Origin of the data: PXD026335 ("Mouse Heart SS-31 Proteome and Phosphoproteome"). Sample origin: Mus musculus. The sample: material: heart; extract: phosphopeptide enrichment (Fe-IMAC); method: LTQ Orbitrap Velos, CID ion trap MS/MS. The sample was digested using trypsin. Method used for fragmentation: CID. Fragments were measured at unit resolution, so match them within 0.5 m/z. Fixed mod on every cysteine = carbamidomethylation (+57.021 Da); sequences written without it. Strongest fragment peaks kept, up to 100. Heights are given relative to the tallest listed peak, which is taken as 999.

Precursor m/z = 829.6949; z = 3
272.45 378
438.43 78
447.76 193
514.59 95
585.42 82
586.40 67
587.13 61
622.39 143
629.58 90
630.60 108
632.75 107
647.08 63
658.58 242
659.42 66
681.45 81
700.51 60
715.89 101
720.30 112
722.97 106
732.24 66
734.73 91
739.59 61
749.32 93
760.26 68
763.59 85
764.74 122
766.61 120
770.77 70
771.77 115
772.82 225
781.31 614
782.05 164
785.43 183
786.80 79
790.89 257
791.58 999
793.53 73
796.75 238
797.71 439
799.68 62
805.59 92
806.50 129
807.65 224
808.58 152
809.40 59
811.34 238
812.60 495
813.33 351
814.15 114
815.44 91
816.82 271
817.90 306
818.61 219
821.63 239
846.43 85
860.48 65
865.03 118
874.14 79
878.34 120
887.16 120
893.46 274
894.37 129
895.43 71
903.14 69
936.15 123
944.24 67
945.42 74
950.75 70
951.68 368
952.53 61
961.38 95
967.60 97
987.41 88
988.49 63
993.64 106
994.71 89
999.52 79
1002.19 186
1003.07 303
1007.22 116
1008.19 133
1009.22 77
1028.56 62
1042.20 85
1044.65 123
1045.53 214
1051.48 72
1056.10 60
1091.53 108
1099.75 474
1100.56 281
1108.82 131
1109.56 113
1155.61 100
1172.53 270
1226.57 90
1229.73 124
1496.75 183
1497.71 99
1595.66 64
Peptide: VDGSNLEGGSQQGPS(ph)TPPNTPDPR
Est. probability: 0.80
Lower-ranked matches: VDGSNLEGGSQQGPST(ph)PPNTPDPR [0.20]
Peak annotations (best match): 272.45 is y(2)+; 585.42 is y(5)+; 587.13 is b(12)++; 658.58 is y(12)++; 749.32 is b(16)-H3PO4++; 781.31 is y(15)-H3PO4++; 786.80 is y(14)++; 796.75 is y(7)+; 812.60 is b(9)-NH3+; 887.16 is y(17)++; 951.68 is y(18)++; 993.64 is b(20)-H2O++; 1002.19 is b(21)-H3PO4++; 1008.19 is y(19)++; 1042.20 is b(21)-H2O++; 1044.65 is b(11)+; 1099.75 is b(22)-H2O++ or y(21)-H2O++; 1108.82 is y(21)++ or b(22)++; 1229.73 is b(13)+